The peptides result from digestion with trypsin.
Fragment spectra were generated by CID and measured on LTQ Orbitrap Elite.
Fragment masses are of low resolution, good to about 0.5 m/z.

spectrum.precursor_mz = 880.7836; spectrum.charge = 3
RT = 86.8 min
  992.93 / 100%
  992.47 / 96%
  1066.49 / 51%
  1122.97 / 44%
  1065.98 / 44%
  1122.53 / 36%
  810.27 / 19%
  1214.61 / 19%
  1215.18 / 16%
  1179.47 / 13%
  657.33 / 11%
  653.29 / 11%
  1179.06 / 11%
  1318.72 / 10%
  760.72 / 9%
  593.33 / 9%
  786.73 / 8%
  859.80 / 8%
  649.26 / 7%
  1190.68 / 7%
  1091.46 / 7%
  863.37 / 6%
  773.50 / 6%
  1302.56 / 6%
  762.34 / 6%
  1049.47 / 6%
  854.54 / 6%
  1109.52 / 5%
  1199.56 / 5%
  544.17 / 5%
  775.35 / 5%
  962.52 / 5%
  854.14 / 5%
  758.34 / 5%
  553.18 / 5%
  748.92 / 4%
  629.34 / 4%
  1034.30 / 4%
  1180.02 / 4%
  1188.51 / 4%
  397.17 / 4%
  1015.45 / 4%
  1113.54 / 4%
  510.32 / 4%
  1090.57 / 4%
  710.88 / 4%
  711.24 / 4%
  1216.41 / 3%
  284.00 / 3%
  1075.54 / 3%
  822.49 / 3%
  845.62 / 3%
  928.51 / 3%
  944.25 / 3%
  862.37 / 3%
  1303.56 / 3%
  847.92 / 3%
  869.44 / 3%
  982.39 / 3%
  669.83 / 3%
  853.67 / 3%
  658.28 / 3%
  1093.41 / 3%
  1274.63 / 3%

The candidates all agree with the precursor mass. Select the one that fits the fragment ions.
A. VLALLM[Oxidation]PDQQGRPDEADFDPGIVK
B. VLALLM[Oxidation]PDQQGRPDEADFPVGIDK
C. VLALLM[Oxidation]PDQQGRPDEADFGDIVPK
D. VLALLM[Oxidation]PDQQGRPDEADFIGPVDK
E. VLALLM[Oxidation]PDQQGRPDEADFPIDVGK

Answer: C

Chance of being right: 99%
Fragment matches: b4 at 397.17, b5 at 510.32, b6 at 657.33, b6 iso1 at 658.28, b12^2 at 669.83, y7 at 775.35, y21^3 at 786.73, y22^3 at 810.27, y15^2 at 822.49, b8 at 869.44, y18^2 at 992.93, y19^2 at 1066.49, y10 at 1090.57, y20^2 at 1122.97, y21^2 at 1179.47, y11-NH3 at 1188.51, y22^2 at 1214.61, y12 at 1302.56, y12 iso1 at 1303.56